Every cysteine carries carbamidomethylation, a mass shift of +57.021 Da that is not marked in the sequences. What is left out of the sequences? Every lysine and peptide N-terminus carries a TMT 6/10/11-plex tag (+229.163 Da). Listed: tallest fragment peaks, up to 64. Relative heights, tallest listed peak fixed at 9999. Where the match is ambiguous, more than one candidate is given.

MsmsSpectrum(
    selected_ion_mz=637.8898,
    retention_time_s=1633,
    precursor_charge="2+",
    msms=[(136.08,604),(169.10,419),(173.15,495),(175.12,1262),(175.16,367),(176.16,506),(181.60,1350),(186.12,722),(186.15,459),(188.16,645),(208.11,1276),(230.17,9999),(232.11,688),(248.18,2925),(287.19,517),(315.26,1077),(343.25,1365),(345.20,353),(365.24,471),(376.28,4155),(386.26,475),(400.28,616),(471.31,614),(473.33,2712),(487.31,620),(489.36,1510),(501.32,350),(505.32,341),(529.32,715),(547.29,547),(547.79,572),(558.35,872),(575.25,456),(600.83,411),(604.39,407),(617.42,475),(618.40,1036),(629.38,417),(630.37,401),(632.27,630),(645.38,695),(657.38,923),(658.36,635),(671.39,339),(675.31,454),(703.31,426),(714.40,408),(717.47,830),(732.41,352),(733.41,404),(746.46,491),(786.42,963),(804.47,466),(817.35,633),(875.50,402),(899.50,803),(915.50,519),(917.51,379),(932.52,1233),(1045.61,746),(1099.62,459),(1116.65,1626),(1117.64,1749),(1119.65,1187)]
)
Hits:
  LGEEQLK - 60%
  LGEEQIK - 40%
I/L variants: identical fragment masses.
Precursor neutral mass: 1273.765 Da
Peaks accounted for (top candidate): 230.17 [intact tag], 315.26 [a1], 343.25 [b1], 376.28 [y1], 400.28 [b2], 489.36 [y2], 501.32 [a3], 529.32 [b3], 617.42 [y3], 629.38 [precursor-NH3++], 630.37 [a4], 658.36 [b4], 746.46 [y4], 786.42 [b5], 875.50 [y5], 899.50 [b6], 915.50 [y6-NH3], 932.52 [y6]

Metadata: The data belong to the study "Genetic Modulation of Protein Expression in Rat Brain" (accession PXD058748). The sample was obtained from Rattus norvegicus. Sample details: material: whole brain. Peptides were produced with trypsin as the protease. Acquired on Orbitrap Fusion with HCD.